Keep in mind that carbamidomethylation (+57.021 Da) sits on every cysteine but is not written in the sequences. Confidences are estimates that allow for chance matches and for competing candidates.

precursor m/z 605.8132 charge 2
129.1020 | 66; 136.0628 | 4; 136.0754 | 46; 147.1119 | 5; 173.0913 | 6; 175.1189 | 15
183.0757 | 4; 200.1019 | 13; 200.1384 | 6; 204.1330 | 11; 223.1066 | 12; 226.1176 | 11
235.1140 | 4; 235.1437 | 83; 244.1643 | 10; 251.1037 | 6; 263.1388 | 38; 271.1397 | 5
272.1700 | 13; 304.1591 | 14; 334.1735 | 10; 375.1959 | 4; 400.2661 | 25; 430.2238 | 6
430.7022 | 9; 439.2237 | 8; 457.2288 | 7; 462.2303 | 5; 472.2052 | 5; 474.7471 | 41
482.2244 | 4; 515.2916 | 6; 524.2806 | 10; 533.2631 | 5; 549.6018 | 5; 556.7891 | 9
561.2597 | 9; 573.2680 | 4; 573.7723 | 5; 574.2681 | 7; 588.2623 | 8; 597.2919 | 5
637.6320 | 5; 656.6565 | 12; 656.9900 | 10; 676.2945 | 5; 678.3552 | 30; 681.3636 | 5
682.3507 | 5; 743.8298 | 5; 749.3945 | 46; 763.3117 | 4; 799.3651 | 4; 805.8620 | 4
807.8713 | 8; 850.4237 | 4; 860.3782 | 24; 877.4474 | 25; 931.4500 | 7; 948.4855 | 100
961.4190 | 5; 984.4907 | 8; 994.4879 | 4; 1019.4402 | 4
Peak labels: 175.1189 y1, 272.1700 y2, 400.2661 y3, 515.2916 y4, 678.3552 y5, 749.3945 y6, 375.1959 y6(2+), 877.4474 y7, 439.2237 y7(2+), 948.4855 y8, 474.7471 y8(2+), 524.2806 y9(2+), 263.1388 b2, 334.1735 b3, 462.2303 b4, 533.2631 b5, 430.2238 y7-18(2+), 931.4500 y8-17, 235.1437 a2, 597.2919 precursor-17(2+), 200.1019 AQ internal, 271.1397 AQA internal, 136.0754 imm. Y
Leading candidate: YVAQAYDKPR
Certainty: 99%
Competing matches: none in contention
Elemental formula: C55H83N15O16 | Precursor mass error: -2.0 ppm | Bond coverage: 9 of 9 | Residues whose order the peaks leave open: none

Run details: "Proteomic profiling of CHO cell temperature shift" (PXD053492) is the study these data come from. The sample under study is from Cricetulus griseus. Conditions of this sample: strain: CHO-K1 (monoclonal antibody producing); material: cells; medium: SFM-II; treatment: 37 °C (no shift). enzyme=trypsin. Mass spectrometer: Orbitrap Eclipse. Fragmentation method: HCD.